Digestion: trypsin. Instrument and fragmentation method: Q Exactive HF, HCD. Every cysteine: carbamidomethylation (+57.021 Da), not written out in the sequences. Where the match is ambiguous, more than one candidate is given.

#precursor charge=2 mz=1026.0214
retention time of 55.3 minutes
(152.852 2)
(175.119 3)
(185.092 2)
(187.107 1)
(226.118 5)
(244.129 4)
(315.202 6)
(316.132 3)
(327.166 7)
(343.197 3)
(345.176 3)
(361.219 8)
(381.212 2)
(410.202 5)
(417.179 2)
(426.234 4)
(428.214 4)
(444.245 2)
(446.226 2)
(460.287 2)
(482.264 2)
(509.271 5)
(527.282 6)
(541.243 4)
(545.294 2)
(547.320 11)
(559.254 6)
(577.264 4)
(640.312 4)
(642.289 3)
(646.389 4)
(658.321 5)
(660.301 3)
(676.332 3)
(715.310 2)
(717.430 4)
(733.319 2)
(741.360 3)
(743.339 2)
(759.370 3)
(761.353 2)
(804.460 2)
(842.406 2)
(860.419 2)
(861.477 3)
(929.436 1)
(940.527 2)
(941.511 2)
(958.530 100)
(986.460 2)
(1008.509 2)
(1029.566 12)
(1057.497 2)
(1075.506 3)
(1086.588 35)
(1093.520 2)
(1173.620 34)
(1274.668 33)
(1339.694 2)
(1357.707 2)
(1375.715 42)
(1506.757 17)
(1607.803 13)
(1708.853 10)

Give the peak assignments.
ion	m/z
y1 +R	175.119
y3 +SV	361.219
y4 +V	460.287
y5 +S	547.320
y6 +V	646.389
y7 +A	717.430
y8 +S	804.460
y9 +G	861.477
y10 +P	958.530
y11 +A	1029.566
y12 +G	1086.588
y13 +S	1173.620
y14 +T	1274.668
y15 +T	1375.715
y16 +M	1506.757
y17 +T	1607.803
y18 +T	1708.853
b2 +VS	187.107
b3 +G	244.129
b4 +V	343.197
b5 +T	444.245
b6 +T	545.294
b7 +M	676.332
b12	1093.520
y10-H2O	940.527
y10-NH3	941.511
y15-H2O	1357.707
b3-H2O	226.118
b5-H2O	426.234
b6-H2O	527.282
b7-H2O	658.321
b8-H2O	759.370
b9-H2O	860.419
b12-H2O	1075.506
a4	315.202
int SGVT	345.176

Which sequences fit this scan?
VSGVTTMTTSGAPGSAVSVSVR
Confidence: 0.99

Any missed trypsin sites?
No missed cleavages.

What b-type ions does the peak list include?
b2, b3, b4, b5, b6, b7 and b12.

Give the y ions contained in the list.
y1, y3, y4, y5, y6, y7, y8, y9, y10, y11, y12, y13, y14, y15, y16, y17 and y18.